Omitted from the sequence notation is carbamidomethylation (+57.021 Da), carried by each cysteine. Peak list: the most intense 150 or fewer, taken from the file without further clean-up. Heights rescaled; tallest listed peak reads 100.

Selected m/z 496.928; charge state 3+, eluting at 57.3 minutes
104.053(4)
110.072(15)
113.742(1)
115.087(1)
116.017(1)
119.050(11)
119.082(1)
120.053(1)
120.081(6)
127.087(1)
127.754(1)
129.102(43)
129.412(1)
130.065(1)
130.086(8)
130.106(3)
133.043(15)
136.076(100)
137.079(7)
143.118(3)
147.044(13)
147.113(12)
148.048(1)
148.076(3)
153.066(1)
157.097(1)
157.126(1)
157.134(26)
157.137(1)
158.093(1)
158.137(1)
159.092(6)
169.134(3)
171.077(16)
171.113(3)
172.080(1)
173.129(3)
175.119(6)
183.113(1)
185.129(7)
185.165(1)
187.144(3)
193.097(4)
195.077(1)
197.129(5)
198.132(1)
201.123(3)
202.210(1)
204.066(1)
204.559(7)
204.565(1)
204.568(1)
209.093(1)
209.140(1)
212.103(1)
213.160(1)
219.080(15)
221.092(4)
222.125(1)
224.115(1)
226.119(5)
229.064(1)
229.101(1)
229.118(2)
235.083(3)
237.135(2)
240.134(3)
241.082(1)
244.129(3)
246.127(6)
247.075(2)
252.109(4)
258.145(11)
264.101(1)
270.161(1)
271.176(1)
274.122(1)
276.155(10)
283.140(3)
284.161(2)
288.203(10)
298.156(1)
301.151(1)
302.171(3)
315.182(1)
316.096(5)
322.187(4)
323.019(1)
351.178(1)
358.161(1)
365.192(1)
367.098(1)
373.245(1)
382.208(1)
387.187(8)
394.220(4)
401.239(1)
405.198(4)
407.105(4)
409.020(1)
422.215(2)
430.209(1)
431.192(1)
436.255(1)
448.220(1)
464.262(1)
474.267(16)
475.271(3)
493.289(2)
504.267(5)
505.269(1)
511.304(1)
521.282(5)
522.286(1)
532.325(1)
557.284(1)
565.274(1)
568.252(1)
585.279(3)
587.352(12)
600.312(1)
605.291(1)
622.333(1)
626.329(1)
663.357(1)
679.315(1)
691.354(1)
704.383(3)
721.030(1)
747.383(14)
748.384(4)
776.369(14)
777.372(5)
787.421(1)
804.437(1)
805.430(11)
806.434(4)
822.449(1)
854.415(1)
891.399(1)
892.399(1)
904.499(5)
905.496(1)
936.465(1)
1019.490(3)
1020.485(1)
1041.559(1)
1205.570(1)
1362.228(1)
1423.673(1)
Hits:
1) YGLNHVTSLVEEK | firm
PTMs: none
Cleavages seen: 10 of 12
Observed mass: 1487.762 Da
Order taken from the database: L3-N4, S8-L9
Matched peaks: Y immonium at 136.076, y(1)-H2O at 129.102, H immonium at 110.072, y(1) at 147.113, y(2)-H2O at 258.145, y(7) at 805.430, y(2) at 276.155, y(1)-NH3 at 130.086, y(3)-H2O at 387.187, Y immonium isotope at 137.079, y(8) at 904.499, y(9)++ at 521.282, y(4) at 504.267, y(7) isotope at 806.434, y(3) at 405.198, a(2) at 193.097, b(2) at 221.092, y(6) at 704.383, b(5) at 585.279, TSL internal at 302.171, GLNH internal at 422.215, TSL-H2O internal at 284.161, y(8) isotope at 905.496, VEE internal at 358.161, b(4)-H2O at 430.209, VTSL internal at 401.239, y(12)++ at 663.357, a(5) at 557.284, y(9) at 1041.559, y(11)-NH3++ at 626.329, LNH internal at 365.192, y(7)-H2O at 787.421, NHV internal at 351.178, LNHV internal at 464.262, b(4) at 448.220, b(8)-H2O at 854.415, b(5)-NH3 at 568.252, y(4) isotope at 505.269, b(4)-NH3 at 431.192
Likely interfering peptide: DMCIGELR, 2+, precursor 497.23. Ions: y(1) at 175.119, b(2) at 247.075, y(2) at 288.203, b(3) at 407.105, y(4) at 474.267, y(5) at 587.352, y(6) at 747.383

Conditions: The proteins had been digested by trypsin. Instrument for these spectra: Q Exactive.